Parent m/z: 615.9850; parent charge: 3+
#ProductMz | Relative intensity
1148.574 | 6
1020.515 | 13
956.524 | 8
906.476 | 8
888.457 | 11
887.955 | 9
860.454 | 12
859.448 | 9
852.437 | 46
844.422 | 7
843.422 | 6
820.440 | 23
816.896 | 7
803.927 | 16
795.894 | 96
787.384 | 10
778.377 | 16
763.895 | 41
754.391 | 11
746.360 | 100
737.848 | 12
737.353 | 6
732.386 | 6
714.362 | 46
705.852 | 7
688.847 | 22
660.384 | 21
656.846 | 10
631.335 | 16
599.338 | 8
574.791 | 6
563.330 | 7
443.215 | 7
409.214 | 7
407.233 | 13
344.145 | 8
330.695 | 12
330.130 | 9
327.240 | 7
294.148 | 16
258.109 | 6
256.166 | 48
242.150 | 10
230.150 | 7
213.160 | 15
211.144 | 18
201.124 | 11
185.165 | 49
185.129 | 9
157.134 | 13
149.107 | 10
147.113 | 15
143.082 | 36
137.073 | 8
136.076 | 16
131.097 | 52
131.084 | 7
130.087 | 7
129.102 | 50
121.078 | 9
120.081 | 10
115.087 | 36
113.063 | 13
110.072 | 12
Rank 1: AALVDDLQNKNQELM[+15.9949]K
Confidence: high, 99%
Chemical formula: C77H132N22O28S
Monoisotopic mass: 1844.9302 Da
Precursor mass error: +1.6 ppm
Source protein: Microtubule-associated protein 70-1 (MAP70.1, Q9C9X0)
Protein positions: 224-239
Species: Arabidopsis thaliana
Order not fixed by the main ion series: N11-E13
Peak assignments: a2 115.087, y1-H2O 129.102, y1-NH3 130.087, b2 143.082, y1 147.113, int AL-CO 157.134, int AL 185.129, int LV-CO 185.165, int LV 213.160, y2-CH4SO 230.150, int LQ 242.150, b3 256.166, int QE 258.109, y2 294.148, int VDD 330.130, int DDL 344.145, y3 407.233, int LVDD 443.215, y9²⁺ 574.791, y10-CH4SO²⁺ 599.338, y10²⁺ 631.335, y11-CH4SO²⁺ 656.846, y11²⁺ 688.847, y12-CH4SO²⁺ 714.362, y12-H2O²⁺ 737.353, y12-NH3²⁺ 737.848, y12²⁺ 746.360, y13-CH4SO²⁺ 763.895, y6 778.377, y13-NH3²⁺ 787.384, y13²⁺ 795.894, y14-CH4SO²⁺ 820.440, y14²⁺ 852.437, y15²⁺ 887.955, y7-H2O 888.457, y7 906.476, y8-CH4SO 956.524, y8 1020.515, y9 1148.574

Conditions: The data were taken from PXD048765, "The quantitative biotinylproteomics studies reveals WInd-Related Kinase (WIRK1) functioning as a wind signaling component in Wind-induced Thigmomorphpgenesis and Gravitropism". Species sampled: Arabidopsis thaliana. Conditions of this sample: material: aerial parts; treatment: wind 4 m/s for 5 min; genotype: MKK2-TurboID transgenic. The data come from Orbitrap Fusion Lumos.